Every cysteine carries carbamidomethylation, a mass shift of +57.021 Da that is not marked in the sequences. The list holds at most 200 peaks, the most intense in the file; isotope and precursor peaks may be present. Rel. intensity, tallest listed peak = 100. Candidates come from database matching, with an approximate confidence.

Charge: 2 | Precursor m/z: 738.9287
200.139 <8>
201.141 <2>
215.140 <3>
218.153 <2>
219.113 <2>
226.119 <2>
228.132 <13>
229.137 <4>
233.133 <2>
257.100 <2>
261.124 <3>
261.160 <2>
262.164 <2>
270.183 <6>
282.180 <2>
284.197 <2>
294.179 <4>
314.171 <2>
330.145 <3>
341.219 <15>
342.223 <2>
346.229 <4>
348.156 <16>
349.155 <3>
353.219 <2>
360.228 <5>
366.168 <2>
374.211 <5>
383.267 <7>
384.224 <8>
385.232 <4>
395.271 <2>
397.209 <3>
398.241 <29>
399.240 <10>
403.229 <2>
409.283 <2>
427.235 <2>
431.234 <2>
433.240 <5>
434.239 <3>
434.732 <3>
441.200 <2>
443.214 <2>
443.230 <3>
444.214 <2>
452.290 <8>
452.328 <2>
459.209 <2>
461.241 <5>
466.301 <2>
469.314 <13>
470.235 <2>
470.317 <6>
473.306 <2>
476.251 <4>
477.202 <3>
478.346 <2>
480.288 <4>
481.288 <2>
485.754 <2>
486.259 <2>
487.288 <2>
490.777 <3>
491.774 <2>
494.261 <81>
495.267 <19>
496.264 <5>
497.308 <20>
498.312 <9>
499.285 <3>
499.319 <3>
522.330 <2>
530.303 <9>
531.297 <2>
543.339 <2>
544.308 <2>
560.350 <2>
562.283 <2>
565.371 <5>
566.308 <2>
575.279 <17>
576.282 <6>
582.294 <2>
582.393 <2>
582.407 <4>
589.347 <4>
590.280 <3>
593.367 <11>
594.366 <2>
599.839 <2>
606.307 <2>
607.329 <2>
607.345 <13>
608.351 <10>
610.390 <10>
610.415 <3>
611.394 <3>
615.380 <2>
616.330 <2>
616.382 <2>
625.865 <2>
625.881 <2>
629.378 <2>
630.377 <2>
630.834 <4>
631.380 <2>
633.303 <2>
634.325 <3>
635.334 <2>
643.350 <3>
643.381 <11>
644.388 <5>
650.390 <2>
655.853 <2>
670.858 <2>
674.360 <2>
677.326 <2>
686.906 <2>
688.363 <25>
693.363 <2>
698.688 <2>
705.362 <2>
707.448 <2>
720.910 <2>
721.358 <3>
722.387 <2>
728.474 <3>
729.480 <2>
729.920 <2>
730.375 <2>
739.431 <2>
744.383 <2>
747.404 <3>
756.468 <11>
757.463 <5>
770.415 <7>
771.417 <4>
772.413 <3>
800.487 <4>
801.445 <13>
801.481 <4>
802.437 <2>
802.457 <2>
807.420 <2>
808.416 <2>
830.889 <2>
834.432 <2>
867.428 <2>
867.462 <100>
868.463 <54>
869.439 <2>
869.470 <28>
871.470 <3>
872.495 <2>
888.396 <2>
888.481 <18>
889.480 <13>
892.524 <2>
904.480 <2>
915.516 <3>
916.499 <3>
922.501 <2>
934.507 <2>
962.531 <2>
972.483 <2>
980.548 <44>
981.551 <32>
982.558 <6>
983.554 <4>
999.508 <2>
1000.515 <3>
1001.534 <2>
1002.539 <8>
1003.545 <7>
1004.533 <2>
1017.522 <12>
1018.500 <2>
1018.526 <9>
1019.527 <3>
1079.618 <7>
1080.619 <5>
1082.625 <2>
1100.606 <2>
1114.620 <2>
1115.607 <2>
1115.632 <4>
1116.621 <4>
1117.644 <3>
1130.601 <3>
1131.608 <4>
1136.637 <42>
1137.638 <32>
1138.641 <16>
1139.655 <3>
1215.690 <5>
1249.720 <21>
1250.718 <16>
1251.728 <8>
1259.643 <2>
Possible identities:
#1 NIIGVLPYLPYSK (high, 99%)
Monoisotopic mass: 1475.8388 Da; Matched intensity: 59%; Bond coverage: 9 of 12
Marked peaks: 867.462: y7; 494.261: y4; 868.463: y7 isotope; 980.548: y8; 1136.637: y10; 981.551: y8 isotope; 1137.638: y10 isotope; 398.241: b4; 869.470: y7 2nd isotope; 1249.720: y11; 497.308: b5; 495.267: y4 isotope; 1250.718: y11 isotope; 1138.641: y10 2nd isotope; 341.219: b3; 469.314: a5; 607.345: y5; 228.132: b2; 593.367: b6-NH3; 608.351: y5 isotope; 610.390: b6; 498.312: b5 isotope; 200.139: a2; 1251.728: y11 2nd isotope; 383.267: internal-IIGV; 1079.618: y9; 770.415: y6; 982.558: y8 2nd isotope; 470.317: a5 isotope; 270.183: internal-IGV; 374.211: internal-LPY; 1080.619: y9 isotope; 229.137: b2 isotope; 476.251: y4-H2O; 771.417: y6 isotope; 983.554: y8 3rd isotope; 397.209: y3; 261.124: internal-PY; 721.358: internal-PYLPYS; 611.394: b6 isotope; 634.325: internal-PYLPY; 490.777: y8²⁺; 1139.655: y10 3rd isotope; 772.413: y6 2nd isotope; 499.319: b5 2nd isotope; 707.448: b7; 594.366: b6-NH3 isotope; 201.141: a2 isotope; 962.531: y8-H2O; 284.197: internal-IIG; 342.223: b3 isotope; 635.334: internal-PYLPY isotope; 729.920: p-H2O²⁺
Probably co-isolated: FAELESILGDIDR, 2+, precursor 739.38. Ions: 219.113: b2; 348.156: b3; 403.229: y3; 461.241: b4; 575.279: y5; 590.280: b5; 688.363: y6; 801.445: y7; 888.481: y8; 1017.522: y9; 1130.601: y10; 1259.643: y11

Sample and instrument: organism=Adineta vaga. Experimental condition: material: whole animal soluble protein extract. Peptides were generated by digestion with trypsin. Instrument of acquisition: timsTOF Pro.